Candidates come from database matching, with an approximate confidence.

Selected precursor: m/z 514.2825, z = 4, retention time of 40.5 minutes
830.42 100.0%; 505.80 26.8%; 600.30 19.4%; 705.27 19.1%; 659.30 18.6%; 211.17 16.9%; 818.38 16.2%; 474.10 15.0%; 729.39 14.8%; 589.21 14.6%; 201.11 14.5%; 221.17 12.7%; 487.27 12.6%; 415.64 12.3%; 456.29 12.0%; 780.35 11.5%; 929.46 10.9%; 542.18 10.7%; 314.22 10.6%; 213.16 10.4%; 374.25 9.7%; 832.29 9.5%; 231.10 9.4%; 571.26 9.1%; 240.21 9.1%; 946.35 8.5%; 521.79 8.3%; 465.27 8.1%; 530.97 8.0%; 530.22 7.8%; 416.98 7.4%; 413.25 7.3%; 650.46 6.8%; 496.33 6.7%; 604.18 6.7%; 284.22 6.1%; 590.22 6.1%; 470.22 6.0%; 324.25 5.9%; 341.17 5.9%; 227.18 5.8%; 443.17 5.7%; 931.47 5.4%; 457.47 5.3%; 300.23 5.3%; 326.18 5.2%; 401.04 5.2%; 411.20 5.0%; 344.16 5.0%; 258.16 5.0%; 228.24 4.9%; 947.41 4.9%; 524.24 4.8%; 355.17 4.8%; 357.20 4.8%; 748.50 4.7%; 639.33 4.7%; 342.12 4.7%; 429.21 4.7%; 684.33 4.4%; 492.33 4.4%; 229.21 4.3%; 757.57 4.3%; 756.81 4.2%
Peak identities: 284.22 = y2 | 355.17 = y3 | 589.21 = y5 | 832.29 = y8 | 946.35 = y9 | 530.22 = y10^2+ | 659.30 = y13^2+ | 756.81 = y15^2+ | 201.11 = b2 | 314.22 = b3 | 413.25 = b4 | 542.18 = b5 | 639.33 = b6 | 571.26 = y5-H2O | 524.24 = b5-H2O | 474.10 = y4-H2O or y9^2+ | 590.22 = y5 13C | 947.41 = y9 13C
ID: TVIVEPVGSILNGGEPHAHK
Assignment confidence: 0.99
PTMs: none
Chemical formula: C91H148N26O28
Share of listed intensity explained: 25%
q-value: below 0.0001
Protein's organism: Bacillus subtilis
Neutral mass: 2053.101 Da
Order not shown by the fragments: T1-V2, G8-I10, G13-E15, P16-H17, H19-K20

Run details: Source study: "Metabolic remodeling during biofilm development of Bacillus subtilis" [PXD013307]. The sample was taken from Bacillus subtilis subsp. subtilis NCIB 3610 = ATCC 6051 = DSM 10. Proteolysis was carried out with trypsin. The spectra were recorded with HCD fragmentation. Expect fragment mass errors of up to 0.5 m/z.